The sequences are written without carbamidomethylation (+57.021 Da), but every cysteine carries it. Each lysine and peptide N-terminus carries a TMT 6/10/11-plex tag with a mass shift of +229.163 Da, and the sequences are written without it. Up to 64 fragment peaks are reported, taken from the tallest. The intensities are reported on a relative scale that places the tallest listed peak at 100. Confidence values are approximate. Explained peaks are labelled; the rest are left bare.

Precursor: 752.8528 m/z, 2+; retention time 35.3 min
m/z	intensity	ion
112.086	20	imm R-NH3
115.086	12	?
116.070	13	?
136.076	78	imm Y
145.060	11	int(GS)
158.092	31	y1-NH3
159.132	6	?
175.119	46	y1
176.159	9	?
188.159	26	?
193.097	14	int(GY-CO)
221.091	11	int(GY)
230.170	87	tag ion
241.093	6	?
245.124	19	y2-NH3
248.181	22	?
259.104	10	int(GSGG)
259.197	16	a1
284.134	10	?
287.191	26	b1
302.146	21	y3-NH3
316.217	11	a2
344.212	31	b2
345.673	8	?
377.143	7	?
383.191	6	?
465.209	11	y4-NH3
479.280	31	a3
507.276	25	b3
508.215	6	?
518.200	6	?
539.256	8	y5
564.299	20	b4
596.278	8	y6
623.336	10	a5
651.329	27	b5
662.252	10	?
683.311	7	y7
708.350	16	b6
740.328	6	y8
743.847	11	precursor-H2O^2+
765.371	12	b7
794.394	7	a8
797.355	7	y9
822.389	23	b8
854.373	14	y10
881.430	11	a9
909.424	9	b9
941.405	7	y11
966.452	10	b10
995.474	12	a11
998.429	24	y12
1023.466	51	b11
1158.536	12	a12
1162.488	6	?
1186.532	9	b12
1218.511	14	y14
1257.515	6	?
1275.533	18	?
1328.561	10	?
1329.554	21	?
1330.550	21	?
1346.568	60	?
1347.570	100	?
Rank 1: GGYGSGGGSGGYGSR (99%)
Modified residues: only the fixed ones
Formula: C59[13C]4H94N19[15N]O23
Monoisotopic mass: 1503.6905 Da
Mass error: +0.3 ppm
Intensity explained: 68%
Bond coverage: 13 of 14
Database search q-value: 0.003
Protein match: Heterogeneous nuclear ribonucleoprotein A3 (HNRNPA3, P51991)
Peptide ends: one end was not made by the enzyme
Order not fixed by the main ion series: G13-S14

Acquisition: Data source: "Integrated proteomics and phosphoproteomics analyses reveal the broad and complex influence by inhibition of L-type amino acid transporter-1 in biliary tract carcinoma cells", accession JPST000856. Biological source: Homo sapiens. Conditions of this sample: strain: KKU-213; material: biliary tract cancer cells; extract: IMAC phosphopeptide enrichment. For digestion, trypsin was used. Acquisition instrument: Q Exactive.